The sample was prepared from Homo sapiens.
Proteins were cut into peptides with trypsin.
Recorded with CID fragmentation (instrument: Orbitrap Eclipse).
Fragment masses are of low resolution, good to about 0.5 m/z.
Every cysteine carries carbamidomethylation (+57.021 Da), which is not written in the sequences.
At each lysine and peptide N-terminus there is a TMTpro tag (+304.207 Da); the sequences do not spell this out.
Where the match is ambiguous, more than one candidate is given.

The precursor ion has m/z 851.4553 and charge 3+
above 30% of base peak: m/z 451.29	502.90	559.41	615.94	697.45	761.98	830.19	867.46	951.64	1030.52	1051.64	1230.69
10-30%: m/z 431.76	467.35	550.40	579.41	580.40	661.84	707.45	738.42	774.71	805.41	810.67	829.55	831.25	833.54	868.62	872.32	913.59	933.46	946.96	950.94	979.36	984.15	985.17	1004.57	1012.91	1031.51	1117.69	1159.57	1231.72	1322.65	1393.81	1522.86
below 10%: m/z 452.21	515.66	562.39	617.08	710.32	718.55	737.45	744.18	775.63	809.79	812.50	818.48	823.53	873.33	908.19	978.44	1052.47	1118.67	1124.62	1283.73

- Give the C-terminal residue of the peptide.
  Lysine (K)

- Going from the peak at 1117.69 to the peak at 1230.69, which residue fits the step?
  The match is leucine or isoleucine (L/I): gap 113.00, residue mass 113.08.

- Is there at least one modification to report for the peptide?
  None to report.

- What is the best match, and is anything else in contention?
  LCVQGAALLYEYCQQK, probability 0.99

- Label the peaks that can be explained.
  {"b9 2+": 615.94, "b15 2+": 1051.64, "b8 2+": 559.41, "y1": 451.29, "b10 2+": 697.45, "b11 2+": 761.98, "b7 2+": 502.90, "y4": 867.46, "b9": 1230.69, "y5": 1030.52, "y2": 579.41, "y3": 707.45, "y6": 1159.57, "b8": 1117.69, "y7": 1322.65, "b9 13C": 1231.72, "b10": 1393.81, "y10 2+": 810.67, "y7 2+": 661.84, "b7": 1004.57, "b6": 933.46, "y2 13C": 580.40, "b11": 1522.86, "y5 13C": 1031.51, "a2 or b8-H2O 2+": 550.40, "y4 13C": 868.62, "b4": 805.41, "y1 13C": 452.21, "y2-NH3": 562.39, "b8 13C": 1118.67, "y8-NH3 2+": 710.32, "y8 2+": 718.55}

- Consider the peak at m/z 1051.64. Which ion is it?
  The ion observed at m/z 1051.64 is b15 2+. It represents the first 15 residues (LCVQGAALLYEYCQQ), charge 2+.